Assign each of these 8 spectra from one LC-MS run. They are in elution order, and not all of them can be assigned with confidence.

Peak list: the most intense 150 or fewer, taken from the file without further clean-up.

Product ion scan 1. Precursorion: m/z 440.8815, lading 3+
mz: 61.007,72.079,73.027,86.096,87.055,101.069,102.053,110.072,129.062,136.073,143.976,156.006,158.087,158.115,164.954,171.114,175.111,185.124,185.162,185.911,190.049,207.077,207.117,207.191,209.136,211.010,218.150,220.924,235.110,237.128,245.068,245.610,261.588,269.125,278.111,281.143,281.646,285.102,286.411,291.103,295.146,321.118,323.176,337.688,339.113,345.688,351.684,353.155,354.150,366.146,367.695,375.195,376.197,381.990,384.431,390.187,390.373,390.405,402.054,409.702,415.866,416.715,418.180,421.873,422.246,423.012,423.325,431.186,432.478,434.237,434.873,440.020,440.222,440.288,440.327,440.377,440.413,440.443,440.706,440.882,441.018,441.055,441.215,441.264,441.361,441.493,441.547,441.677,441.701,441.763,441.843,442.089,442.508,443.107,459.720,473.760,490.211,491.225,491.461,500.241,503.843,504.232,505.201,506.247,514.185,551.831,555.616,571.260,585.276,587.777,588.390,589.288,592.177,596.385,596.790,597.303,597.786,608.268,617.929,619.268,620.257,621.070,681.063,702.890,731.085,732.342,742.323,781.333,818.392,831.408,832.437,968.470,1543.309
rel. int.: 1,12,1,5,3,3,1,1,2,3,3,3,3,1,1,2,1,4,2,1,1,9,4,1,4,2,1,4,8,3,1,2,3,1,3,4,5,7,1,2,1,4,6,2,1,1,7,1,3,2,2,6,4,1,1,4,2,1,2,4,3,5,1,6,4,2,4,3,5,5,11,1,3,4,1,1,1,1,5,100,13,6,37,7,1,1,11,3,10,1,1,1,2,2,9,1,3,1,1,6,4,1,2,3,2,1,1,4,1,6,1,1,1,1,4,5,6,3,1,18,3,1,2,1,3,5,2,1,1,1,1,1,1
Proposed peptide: unknown

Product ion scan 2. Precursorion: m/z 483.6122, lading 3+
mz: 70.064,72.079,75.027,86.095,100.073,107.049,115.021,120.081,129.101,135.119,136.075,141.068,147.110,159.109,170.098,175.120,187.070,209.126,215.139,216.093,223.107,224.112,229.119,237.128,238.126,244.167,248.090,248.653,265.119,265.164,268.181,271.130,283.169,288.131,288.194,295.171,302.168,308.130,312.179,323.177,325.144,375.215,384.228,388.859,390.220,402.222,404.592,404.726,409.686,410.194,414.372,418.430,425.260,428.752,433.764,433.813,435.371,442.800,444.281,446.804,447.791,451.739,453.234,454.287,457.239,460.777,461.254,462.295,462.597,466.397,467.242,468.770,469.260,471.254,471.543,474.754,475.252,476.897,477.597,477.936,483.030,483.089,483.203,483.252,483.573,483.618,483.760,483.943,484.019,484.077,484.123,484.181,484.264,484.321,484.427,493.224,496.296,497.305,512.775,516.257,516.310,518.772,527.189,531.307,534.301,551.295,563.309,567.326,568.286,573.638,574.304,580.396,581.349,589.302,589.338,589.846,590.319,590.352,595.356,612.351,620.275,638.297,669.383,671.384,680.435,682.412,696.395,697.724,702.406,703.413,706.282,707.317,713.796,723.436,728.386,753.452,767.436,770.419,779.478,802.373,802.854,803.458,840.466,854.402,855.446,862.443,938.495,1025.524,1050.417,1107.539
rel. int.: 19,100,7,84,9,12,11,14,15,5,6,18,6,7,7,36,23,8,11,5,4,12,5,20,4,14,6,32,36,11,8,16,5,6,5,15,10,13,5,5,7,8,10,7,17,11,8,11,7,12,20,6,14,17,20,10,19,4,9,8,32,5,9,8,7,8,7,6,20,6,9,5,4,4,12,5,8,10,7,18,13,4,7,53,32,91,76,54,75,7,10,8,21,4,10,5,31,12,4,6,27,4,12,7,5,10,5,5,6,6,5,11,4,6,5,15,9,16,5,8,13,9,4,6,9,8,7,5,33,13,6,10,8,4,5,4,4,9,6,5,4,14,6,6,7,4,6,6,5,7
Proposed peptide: (fo)-ELLKPSASVALHR
Conf.: 75%
Identified fragments: Imm-V 72.079; Imm-L/I 86.095; y1 175.120; y4^2 248.653; y4 496.296; Imm-P 70.064; precursor-NH3^3 477.936; b2 271.130; y11^2 13C 590.352; y11^2 589.846; y3 425.260; internal KPSA 384.228; b7-H2O^2 375.215; y6 682.412; b6 696.395; y8 840.466; y2 312.179; y11-NH3^2 581.349; y9^2 469.260; b7 767.436; y7 753.452

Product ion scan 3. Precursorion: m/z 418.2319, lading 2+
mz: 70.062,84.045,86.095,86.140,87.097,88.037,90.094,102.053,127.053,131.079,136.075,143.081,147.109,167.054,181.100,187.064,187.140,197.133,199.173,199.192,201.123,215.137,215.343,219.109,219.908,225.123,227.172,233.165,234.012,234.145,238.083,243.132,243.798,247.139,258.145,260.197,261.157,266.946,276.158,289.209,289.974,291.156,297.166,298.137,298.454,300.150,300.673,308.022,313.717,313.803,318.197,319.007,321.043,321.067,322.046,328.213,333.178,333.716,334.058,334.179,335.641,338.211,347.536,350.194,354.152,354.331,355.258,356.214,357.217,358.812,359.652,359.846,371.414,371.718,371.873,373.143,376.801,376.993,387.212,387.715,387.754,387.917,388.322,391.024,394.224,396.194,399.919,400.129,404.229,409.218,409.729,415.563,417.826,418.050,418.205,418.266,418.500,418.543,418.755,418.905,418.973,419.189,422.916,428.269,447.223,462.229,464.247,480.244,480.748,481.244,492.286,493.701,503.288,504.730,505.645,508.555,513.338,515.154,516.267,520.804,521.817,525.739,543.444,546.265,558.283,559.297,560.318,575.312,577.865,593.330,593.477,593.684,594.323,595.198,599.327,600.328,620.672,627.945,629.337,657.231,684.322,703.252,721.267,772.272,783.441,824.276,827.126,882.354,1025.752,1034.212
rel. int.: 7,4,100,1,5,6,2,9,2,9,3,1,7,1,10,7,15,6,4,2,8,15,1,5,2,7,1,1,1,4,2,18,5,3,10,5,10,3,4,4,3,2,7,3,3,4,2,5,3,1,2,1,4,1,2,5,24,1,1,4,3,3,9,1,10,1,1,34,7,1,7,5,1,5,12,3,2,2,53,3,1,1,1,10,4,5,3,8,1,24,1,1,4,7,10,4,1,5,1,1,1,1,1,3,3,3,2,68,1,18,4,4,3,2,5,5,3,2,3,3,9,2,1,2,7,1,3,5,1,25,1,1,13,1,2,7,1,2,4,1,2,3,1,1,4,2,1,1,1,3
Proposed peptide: (fo)-TLLFGEK
Conf.: 70%
Runners-up: T(fo)LLFGEK (10%)
Same sequence; the site is what is uncertain.
Identified fragments for the leading candidate: Imm-L/I 86.095; y4 480.244; b3 356.214; y5 593.330; precursor-H2O^2 409.218; y3 333.178; y4 13C 481.244; b2 243.132; a2 215.137; y2-H2O 258.145; a1 102.053; b3 13C 357.217; b2-H2O 225.123; y5^2 297.166; Imm-L/I 13C 87.097; y5-H2O 575.312; y3 13C 334.179; Imm-E-H2O 84.045; y2 276.158; b3-H2O 338.211; y4-H2O 462.229; b4 503.288; b5 560.318; internal LFGE 447.223

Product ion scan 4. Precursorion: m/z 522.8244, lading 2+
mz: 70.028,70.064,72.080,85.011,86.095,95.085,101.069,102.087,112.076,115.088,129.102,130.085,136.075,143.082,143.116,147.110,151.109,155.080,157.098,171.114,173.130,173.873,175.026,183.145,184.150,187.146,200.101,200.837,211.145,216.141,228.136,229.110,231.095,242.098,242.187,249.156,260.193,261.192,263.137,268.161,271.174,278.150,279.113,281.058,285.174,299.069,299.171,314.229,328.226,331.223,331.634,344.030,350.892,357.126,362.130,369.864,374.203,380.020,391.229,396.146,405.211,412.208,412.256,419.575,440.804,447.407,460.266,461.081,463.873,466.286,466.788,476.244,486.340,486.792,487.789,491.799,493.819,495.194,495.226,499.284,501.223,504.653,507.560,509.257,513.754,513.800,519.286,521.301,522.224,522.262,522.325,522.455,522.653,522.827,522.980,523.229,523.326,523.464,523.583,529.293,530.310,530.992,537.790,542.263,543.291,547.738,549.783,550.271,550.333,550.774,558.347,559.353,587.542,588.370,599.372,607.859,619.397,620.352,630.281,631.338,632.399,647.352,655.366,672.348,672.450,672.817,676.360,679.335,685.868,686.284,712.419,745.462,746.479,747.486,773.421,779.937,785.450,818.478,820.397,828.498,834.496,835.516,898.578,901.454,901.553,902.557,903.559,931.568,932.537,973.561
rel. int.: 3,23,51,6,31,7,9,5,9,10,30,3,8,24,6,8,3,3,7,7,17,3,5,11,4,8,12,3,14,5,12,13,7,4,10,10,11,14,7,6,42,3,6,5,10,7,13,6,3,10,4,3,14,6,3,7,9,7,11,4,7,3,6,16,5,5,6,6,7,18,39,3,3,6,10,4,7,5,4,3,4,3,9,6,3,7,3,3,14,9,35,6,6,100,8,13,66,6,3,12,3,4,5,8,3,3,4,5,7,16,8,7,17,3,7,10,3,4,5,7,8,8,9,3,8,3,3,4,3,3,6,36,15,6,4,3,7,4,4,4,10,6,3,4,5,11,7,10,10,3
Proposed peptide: AAGVILQMIK at M+1
Conf.: 65%
Identified fragments: Imm-V 72.080; a4 271.174; y6 745.462; Imm-L/I 86.095; y1-H2O 129.102; b2 143.082; b4 299.171; internal AGV 228.136; b3 200.101; y2 260.193; y3 391.229; y8 13C 902.557; a2 115.088; y2-H2O 242.187; Imm-Q 101.069; y3-NH3 374.203; y1 147.110; y8 13C2 903.559; precursor-NH3^2 513.800; b5 412.256; y9^2 486.792; y8 901.553; y4 519.286; y1-NH3 130.085

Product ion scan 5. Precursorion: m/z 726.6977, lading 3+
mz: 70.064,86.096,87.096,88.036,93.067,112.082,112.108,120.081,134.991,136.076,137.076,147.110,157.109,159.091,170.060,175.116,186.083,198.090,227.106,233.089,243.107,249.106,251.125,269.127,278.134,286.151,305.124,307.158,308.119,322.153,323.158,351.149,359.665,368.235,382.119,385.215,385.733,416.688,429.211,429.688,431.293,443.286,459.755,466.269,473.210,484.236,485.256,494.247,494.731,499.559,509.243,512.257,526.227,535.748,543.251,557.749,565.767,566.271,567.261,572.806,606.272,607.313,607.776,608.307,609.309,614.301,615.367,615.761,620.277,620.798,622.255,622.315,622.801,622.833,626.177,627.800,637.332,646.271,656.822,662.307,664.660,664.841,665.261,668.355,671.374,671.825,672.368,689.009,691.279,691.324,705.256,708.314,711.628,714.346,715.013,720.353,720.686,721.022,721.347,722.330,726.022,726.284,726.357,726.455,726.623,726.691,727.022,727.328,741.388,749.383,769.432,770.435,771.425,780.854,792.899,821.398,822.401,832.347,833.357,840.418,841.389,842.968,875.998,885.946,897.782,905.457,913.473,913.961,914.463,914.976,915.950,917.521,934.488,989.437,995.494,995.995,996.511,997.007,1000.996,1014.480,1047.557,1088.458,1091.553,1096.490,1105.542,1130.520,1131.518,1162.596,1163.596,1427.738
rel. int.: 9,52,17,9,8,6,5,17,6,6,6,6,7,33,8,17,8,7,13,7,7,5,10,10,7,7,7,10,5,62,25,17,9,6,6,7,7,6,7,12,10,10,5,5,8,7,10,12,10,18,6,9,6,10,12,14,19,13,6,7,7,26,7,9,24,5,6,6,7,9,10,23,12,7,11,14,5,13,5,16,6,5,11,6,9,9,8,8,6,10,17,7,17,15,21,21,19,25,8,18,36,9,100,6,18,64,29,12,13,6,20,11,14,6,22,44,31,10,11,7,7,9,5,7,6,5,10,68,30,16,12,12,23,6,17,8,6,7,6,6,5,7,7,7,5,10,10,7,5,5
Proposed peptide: AYDRNPDLAN(deam)LLVDPEFSK
Conf.: 80%
Identified fragments: precursor^3 726.691; Imm-L/I 86.096; y7 821.398; y7 13C 822.401; precursor^3 13C 727.022; y5 607.313; y8 934.488; b13-NH3^2 720.353; y6 722.330; Imm-F 120.081; y16^2 914.976; b10-NH3^2 557.749; b11^2 622.801; b10 1131.518; b7 832.347; Imm-P 70.064; y11-H2O^2 608.307; y10-H2O^2 572.806; b5 620.277; y10 1162.596; Imm-Y 136.076; b7^2 416.688; y1 147.110; y10 13C 1163.596; y9 1047.557

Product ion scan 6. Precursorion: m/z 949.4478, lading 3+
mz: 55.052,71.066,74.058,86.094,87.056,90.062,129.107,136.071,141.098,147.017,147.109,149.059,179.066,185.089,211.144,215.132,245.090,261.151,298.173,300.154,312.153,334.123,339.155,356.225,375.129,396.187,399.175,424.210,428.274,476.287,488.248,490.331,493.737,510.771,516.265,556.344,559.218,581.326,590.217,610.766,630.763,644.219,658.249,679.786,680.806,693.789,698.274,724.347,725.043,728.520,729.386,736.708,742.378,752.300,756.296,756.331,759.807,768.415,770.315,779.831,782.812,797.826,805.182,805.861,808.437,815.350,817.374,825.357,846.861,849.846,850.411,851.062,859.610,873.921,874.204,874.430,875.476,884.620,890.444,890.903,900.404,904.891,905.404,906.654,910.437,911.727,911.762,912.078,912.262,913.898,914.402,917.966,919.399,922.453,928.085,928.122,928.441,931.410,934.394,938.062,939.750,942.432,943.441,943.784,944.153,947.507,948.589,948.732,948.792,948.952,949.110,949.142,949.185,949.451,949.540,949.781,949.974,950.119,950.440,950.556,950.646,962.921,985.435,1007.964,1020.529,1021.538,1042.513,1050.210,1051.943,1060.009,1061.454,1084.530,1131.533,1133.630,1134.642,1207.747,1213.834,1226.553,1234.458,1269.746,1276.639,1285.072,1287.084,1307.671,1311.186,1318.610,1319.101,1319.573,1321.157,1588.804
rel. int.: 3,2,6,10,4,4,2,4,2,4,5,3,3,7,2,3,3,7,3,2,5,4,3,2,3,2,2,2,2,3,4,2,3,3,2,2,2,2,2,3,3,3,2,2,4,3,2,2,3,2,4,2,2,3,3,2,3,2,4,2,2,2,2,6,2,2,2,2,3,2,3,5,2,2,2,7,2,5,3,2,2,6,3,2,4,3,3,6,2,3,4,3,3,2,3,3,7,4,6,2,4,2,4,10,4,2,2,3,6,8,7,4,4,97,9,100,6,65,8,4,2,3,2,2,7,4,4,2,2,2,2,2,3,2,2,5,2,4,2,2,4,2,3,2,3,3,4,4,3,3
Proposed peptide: LPSPM(ox)GESAVDC(cam)GSLSSLPDVSFTIGGK with a sodium ion in place of a proton (+21.982 Da); the site is not settled
Conf.: 40%
Identified fragments: precursor-NH3^3 943.784; Imm-L/I 86.094; y10 1020.529; y3 261.151; y10 13C 1021.538; y24^2 1226.553; y26^2 13C 1319.101; precursor-H2O^3 943.441; b3 298.173; y10^2 510.771; y26^2 1318.610; b8 815.350; y21^2 1060.009; y11 1133.630; y20-NH3^2 1007.964; y11 13C 1134.642; y13 1307.671; b2 211.144

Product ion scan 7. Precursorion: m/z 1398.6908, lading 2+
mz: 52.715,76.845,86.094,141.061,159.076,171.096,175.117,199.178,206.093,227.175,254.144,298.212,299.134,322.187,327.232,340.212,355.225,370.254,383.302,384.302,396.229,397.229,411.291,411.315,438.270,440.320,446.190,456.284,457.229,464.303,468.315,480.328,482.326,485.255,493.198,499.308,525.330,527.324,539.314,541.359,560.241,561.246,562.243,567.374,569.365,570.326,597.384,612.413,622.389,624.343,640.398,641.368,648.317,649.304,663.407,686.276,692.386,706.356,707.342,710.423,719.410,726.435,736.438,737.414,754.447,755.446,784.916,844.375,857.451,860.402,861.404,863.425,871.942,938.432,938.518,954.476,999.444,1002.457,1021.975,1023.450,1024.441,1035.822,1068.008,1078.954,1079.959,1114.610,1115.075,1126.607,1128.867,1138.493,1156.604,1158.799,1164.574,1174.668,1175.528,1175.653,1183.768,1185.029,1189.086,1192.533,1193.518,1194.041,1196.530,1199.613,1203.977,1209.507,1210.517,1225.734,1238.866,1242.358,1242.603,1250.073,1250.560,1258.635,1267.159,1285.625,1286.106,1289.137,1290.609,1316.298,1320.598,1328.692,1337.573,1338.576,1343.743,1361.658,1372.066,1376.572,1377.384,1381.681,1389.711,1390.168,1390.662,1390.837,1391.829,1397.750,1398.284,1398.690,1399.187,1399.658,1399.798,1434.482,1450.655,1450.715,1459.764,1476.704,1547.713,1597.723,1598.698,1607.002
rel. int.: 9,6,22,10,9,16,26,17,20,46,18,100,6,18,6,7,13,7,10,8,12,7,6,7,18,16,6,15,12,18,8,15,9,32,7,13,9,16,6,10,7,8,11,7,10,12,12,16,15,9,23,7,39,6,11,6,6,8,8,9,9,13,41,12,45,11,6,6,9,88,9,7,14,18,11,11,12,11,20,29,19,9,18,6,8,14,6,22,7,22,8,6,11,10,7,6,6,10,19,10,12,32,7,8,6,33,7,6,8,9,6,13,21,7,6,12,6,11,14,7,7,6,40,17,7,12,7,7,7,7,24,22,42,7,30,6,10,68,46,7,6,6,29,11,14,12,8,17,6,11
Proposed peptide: ILAIGTANPSNFFIQADYPDYYFR
Conf.: 99%
Modifications: none
Share of listed intensity explained: 50%
Residues the ladder does not order: P9-S10, N11-F12, P19-D20
Identified fragments: b3 298.212; y6 860.402; precursor^2 1398.690; b2 227.175; precursor^2 13C 1399.187; b8 754.447; precursor-NH3^2 13C 1390.662; b8-H2O 736.438; y10 1337.573; y4 648.317; y9 1209.507; y3 485.255; y11 1450.655; y7 1023.450; y1 175.117; b7 640.398; Imm-L/I 86.094; y8 1138.493; precursor-NH3^2 1390.168; y16^2 1021.975; y2 322.187; y10 13C 1338.576; y12 1597.723; a2 199.178; a5 440.320; b7-H2O 622.389; b14 1459.764; y21^2 1250.073; b8-NH3 737.414; y22^2 1285.625; y20^2 1193.518; b10 938.518; b8 13C 755.446; a4 383.302; y20-NH3^2 1185.029; b6 569.365; y6 13C 861.404; internal GT 159.076; internal PSNFFI 706.356; b5 468.315; y9 13C 1210.517; internal PDYYF 686.276; internal NPS 299.134; b4 411.291; b13-H2O 1328.692

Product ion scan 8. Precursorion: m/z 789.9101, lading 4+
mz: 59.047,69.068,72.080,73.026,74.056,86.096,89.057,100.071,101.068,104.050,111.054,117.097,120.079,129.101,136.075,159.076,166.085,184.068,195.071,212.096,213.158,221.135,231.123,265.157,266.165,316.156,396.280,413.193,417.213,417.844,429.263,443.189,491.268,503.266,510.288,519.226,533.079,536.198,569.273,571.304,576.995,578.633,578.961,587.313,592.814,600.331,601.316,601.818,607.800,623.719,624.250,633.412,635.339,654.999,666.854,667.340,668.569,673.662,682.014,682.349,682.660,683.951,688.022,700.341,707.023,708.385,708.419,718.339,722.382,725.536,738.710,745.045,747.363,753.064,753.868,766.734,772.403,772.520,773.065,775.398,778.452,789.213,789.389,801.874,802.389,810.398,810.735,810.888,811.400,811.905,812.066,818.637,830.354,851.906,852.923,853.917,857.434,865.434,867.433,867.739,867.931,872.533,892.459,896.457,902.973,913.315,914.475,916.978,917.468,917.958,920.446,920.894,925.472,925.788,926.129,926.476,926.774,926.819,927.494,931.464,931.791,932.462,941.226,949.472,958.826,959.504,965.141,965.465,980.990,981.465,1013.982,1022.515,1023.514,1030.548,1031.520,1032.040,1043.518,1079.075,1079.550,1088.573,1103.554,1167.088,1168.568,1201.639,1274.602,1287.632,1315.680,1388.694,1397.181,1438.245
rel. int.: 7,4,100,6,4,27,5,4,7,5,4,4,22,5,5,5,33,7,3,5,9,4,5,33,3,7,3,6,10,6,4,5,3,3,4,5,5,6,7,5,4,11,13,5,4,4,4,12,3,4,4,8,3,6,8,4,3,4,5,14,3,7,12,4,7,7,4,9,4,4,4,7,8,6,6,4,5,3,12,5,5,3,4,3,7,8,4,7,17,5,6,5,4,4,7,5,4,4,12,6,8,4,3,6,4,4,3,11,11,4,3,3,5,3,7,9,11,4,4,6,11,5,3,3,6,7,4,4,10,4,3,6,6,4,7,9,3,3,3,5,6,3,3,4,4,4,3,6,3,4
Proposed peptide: KHLE(me)EHVSNLMSSNIVQTLGTMLDTVVF
Conf.: 15%
Runners-up: KHLEE(me)HVSNLMSSNIVQTLGTMLDTVVF (15%)
Same sequence; the site is what is uncertain.
Identified fragments for the leading candidate: Imm-V 72.080; y1 166.085; y2 265.157; Imm-L/I 86.096; Imm-F 120.079; b18^3 688.022; b15^2 867.433; b15^3 578.633; b16^2 916.978; b17^2 980.990; b15^2 13C 867.931; b18^2 1031.520; b14^2 810.888; b14-NH3^2 802.389; b13^2 753.868; b18-H2O^2 1022.515; b25-NH3^2 1388.694; Imm-M 104.050; y8 925.472; b10 1201.639; b10-NH3^2 592.814; b10^2 601.316; b26-NH3^2 1438.245; b14-H2O^2 801.874; b19-NH3^2 1079.550; b2 266.165; b21^2 1167.088; b19-H2O^2 1079.075; b25^2 1397.181

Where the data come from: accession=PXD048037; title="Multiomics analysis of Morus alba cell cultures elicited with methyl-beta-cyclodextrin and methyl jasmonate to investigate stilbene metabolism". Organism of origin: Morus alba. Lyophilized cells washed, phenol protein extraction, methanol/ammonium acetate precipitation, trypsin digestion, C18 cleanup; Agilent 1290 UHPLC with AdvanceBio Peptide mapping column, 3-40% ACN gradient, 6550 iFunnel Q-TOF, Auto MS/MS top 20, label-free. The sample: material: suspension culture cells; extract: total protein, phenol extraction, tryptic digest; time: 72 h. Proteolytic enzyme: trypsin. Fragmentation: CID; instrument: 6550 iFunnel Q-TOF LC/MS.